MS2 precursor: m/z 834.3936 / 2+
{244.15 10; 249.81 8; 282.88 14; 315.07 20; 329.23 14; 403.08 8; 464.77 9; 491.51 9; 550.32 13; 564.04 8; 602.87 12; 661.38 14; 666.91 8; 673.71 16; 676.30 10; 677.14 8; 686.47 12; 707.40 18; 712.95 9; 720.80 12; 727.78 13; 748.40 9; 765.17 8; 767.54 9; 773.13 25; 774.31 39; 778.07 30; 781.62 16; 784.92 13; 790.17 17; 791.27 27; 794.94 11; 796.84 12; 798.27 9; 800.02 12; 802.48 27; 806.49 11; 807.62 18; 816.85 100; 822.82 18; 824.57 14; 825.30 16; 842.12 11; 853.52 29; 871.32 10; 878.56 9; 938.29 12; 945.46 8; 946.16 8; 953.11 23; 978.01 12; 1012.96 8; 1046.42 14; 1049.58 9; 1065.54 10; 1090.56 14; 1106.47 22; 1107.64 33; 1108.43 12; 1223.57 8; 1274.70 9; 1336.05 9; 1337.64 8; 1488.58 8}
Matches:
#1 LTM(ox)EAGNGSTEDITGR (confidence 0.50)
#2 LTM(ox)EAGNGSTEDLTGR (confidence 0.50)
Neutral mass: 1666.773 Da
Labelled peaks, assuming the first:
ion	m/z
y7-NH3	774.31
b11	1107.64
y15++	778.07
y7	791.27
y11	1106.47
y3-H2O	315.07
b8	790.17
precursor-H2O++	825.30
y10	1049.58
y8	878.56

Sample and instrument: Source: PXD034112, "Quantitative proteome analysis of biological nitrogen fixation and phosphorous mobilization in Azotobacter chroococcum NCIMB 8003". Sample details: organism: Azotobacter chroococcum; strain: NCIMB 8003; material: cells. Digestion was done with trypsin. Run on Orbitrap Fusion, fragmented with CID. Fragment masses are of low resolution, good to about 0.5 m/z.